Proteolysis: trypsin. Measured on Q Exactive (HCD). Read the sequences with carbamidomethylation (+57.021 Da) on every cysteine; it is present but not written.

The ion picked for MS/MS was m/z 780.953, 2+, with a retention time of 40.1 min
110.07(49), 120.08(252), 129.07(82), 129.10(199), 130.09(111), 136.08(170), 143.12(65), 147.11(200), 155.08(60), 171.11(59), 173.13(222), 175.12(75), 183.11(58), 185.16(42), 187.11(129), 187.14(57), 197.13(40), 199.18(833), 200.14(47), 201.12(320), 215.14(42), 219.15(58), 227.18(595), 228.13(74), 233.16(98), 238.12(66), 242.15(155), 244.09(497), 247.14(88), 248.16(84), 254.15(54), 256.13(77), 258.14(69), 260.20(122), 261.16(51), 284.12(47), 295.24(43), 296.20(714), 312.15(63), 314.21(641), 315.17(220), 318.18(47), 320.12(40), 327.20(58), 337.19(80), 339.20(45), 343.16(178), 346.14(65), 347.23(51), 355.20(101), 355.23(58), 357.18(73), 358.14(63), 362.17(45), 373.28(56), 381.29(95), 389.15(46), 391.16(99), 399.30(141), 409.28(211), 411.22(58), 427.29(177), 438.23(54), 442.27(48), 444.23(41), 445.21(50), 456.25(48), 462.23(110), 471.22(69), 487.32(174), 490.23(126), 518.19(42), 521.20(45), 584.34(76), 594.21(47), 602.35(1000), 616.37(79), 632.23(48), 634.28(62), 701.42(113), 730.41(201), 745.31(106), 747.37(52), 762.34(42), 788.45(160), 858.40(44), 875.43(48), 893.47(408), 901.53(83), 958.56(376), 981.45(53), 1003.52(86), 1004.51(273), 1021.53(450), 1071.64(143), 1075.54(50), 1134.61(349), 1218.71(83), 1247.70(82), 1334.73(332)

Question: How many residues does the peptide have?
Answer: The peptide is 13 residues long.

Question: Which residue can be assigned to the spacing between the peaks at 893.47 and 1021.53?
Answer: The match is glutamine (Q): gap 128.06, residue mass 128.06.

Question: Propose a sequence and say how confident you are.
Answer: ILSLIQYNENLLK [very strong, 99%]

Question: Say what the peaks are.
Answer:
- 129.10: y1-H2O
- 130.09: y1-NH3
- 136.08: imm. Y
- 147.11: y1
- 173.13: int(LS-CO)
- 183.11: int(LS-H2O)
- 199.18: a2
- 200.14: int(NL-CO)
- 201.12: int(LS)
- 227.18: b2
- 228.13: int(NL)
- 242.15: int(IQ)
- 260.20: y2
- 296.20: b3-H2O
- 314.21: b3
- 355.23: int(LIQ)
- 357.18: int(ENL)
- 358.14: int(NEN)
- 373.28: y3
- 399.30: a4
- 409.28: b4-H2O
- 427.29: b4
- 438.23: y7-H2O++
- 442.27: int(SLIQ)
- 471.22: int(NENL)
- 487.32: y4
- 521.20: int(YNEN)
- 616.37: y5
- 730.41: y6
- 893.47: y7
- 1003.52: y8-H2O
- 1004.51: y8-NH3
- 1021.53: y8
- 1134.61: y9
- 1247.70: y10
- 1334.73: y11
Likely co-fragmented peptide: GADVFIGLSVPGTVTK [z=2] - b2 129.07, b3 244.09, y2 248.16, b4 343.16, y3 347.23, b5 490.23, y6 602.35, y7 701.42, y8 788.45, y9 901.53, y10 958.56, y11 1071.64, y12 1218.71